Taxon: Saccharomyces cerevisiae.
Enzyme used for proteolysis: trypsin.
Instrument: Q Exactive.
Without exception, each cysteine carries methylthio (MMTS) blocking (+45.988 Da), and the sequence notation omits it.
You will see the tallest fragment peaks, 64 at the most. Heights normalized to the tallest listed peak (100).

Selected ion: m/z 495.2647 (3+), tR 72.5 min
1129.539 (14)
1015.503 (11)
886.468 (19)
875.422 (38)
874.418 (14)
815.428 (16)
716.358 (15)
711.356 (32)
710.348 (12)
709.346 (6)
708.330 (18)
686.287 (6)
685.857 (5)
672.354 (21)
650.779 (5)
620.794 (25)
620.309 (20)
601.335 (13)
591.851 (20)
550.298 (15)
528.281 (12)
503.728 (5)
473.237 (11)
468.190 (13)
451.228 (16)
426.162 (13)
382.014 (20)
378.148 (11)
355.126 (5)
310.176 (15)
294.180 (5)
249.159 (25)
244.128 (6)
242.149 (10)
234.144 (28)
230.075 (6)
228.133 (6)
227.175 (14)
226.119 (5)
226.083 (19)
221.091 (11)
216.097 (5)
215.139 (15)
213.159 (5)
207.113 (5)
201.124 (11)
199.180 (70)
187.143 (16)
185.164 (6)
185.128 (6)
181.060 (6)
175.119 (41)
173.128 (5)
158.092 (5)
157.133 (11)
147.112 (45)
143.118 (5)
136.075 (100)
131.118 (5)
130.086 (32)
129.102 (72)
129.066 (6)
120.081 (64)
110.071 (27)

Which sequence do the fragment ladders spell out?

Precursor m/z 495.2647, charge 3+, neutral mass 1482.772 Da.

y series from the C-terminal end, starting value H2O + H+ (19.018):
y1 147.112: +128.094 = K
y2 310.176: +163.064 = Y
y3 473.237: +163.061 = Y
y4 601.335: +128.098 = K
y5 716.358: +115.023 = D
y6 815.428: +99.070 = V
y7 886.468: +71.040 = A
y8 1015.503: +129.035 = E
y9 1129.539: +114.036 = N
Mass difference, last y ion to MH+: 354.24 = residues left unassigned

Together the steps give <354.24>NEAVDKYYK, with each open stretch written as its mass.

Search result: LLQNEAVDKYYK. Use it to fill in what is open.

LLQ accounts for the 354.24 gap (calc. 354.227).
Total: 1482.772 Da calculated, 1482.772 Da from the precursor.

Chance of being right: 0.99
Ion assignments: imm Y at 136.08 | y1-H2O at 129.10 | a2 at 199.18 | y1 at 147.11 | y1-NH3 at 130.09 | y10-NH3++ at 620.79 | y10-H2O++ at 620.31 | y7 at 886.47 | y6 at 815.43 | y2 at 310.18 | y5 at 716.36 | b2 at 227.18 | y9 at 1129.54 | y4 at 601.34 | y8 at 1015.50 | y3 at 473.24 | y11++ at 685.86